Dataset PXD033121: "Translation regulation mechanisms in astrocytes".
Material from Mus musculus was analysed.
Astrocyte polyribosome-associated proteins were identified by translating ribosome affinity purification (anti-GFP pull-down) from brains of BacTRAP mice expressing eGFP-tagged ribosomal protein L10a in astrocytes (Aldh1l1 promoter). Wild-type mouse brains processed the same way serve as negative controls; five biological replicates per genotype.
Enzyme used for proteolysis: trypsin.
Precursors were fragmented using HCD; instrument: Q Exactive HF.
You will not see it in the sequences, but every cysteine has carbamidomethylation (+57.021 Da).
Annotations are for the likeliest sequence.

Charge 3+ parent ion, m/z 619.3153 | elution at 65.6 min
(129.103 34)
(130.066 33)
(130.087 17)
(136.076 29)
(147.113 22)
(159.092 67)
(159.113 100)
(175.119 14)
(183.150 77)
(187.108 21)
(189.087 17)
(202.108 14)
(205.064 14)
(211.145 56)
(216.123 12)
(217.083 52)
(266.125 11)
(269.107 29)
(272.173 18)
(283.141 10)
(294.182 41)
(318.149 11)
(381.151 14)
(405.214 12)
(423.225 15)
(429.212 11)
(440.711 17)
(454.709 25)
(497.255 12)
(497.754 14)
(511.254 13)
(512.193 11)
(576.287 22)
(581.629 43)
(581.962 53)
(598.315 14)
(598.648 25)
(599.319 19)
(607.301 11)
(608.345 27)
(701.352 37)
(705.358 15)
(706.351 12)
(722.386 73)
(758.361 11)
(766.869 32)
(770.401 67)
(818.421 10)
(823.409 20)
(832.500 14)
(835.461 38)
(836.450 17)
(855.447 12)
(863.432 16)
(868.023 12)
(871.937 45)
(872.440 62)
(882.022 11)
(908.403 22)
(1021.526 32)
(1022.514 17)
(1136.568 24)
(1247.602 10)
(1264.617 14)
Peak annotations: 129.103: y1-H2O, 130.087: y1-NH3, 147.113: y1, 159.092: Imm-W, 183.150: a2, 211.145: b2, 266.125: int. HQ, 269.107: int. MH, 294.182: y2, 381.151: int. HQD, 405.214: y3-H2O, 423.225: y3, 429.212: int. NGKE, 511.254: b8²⁺, 512.193: int. MHQD, 581.629: y14³⁺, 581.962: y14³⁺+i, 607.301: int. PIMHQ, 608.345: y5, 701.352: y11²⁺, 705.358: y6-NH3, 722.386: y6, 758.361: y12-NH3²⁺, 766.869: y12²⁺, 823.409: y13²⁺, 835.461: y7, 863.432: y14-NH3²⁺, 871.937: y14²⁺, 872.440: y14²⁺+i, 1136.568: y9, 1247.602: y10-NH3, 1264.617: y10
Proposed sequence: LPIMHQDWLNGKEFK
How sure: fairly high
Other possibilities: none in contention
Modified residues: none | Precursor error: -11.3 ppm | Intensity explained: 57% | Precursor neutral mass: 1854.924 Da | Peptide ends: one end was not made by the enzyme